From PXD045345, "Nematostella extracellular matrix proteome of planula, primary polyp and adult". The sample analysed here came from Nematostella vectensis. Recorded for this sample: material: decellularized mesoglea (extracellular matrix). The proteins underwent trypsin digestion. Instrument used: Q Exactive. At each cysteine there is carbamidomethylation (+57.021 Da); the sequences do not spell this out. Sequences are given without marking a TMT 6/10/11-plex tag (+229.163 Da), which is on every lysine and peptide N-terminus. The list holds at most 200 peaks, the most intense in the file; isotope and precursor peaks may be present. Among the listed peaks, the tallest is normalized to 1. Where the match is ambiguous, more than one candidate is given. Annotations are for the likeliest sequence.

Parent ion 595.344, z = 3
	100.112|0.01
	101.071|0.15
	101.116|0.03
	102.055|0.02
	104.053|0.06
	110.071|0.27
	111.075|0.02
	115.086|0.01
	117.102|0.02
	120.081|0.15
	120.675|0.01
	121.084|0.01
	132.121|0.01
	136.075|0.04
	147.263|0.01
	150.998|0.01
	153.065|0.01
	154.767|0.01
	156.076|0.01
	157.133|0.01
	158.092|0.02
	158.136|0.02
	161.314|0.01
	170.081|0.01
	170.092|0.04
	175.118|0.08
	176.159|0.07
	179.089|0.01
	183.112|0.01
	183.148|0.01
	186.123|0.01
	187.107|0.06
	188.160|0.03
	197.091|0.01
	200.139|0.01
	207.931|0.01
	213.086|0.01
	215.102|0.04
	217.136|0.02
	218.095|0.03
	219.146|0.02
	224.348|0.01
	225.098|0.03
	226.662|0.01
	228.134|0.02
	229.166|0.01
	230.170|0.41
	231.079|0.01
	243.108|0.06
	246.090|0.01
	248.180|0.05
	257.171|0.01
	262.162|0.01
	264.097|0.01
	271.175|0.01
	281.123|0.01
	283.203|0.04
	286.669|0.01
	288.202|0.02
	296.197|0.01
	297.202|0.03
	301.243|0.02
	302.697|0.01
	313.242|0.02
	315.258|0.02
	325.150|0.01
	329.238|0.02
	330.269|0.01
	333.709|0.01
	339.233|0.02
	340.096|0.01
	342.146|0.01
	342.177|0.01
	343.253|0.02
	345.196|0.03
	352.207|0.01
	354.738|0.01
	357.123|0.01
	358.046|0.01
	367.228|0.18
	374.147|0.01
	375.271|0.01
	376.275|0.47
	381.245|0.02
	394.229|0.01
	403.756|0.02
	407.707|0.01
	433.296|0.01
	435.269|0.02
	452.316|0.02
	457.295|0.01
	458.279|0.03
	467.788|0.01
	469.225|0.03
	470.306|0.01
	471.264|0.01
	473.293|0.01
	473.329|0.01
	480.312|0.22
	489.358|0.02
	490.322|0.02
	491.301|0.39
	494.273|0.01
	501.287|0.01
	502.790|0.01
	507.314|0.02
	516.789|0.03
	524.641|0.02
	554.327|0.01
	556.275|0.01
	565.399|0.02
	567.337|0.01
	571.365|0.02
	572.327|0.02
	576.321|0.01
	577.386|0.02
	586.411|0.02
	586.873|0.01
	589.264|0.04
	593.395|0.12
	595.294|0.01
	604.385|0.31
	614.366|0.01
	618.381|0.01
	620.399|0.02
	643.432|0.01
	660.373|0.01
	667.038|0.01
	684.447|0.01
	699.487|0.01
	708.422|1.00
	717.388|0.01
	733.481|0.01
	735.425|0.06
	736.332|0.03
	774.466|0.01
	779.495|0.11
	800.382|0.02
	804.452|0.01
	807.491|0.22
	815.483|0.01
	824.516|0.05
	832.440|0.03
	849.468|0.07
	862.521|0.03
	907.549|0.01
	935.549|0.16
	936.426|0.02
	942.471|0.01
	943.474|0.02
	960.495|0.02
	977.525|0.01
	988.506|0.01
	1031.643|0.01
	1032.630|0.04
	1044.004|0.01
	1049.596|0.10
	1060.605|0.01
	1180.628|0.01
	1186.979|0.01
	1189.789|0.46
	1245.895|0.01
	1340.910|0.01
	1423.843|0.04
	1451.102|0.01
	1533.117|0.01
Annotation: y1 +K 376.275; y2 +D 491.301; y3 +L 604.385; y3++ 302.697; y4 +M 735.425; y5 +N 849.468; y6 +Q 977.525; b1 +H 367.228; b2 +L 480.312; b3 +L 593.395; b3++ 297.202; b4 +D 708.422; b5 +V 807.491; b6 +Q 935.549; b7 +N 1049.596; b8 +M 1180.628; y2-H2O 473.293; y5-NH3 832.440; y6-NH3 960.495; b7-NH3++ 516.789; a1 339.233; a2 452.316; a3 565.399; a5 779.495; a6 907.549; int. DV-CO 187.107; int. VQ-CO 200.139; int. DV 215.102; int. NM-CO 218.095; int. VQ 228.134; int. QN 243.108; int. NM 246.090; int. VQN 342.177; int. QNM 374.147; Imm-Q 101.071; Imm-M 104.053; Imm-H 110.071; intact tag 230.170; Imm-H isotope 111.075
Suggested sequence: HLLDVQNMLDK (0.99)
Bond coverage: 10 of 10; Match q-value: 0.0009; Protein's organism: Nematostella vectensis; Observed mass: 1783.010 Da; Stretches of unproven order: none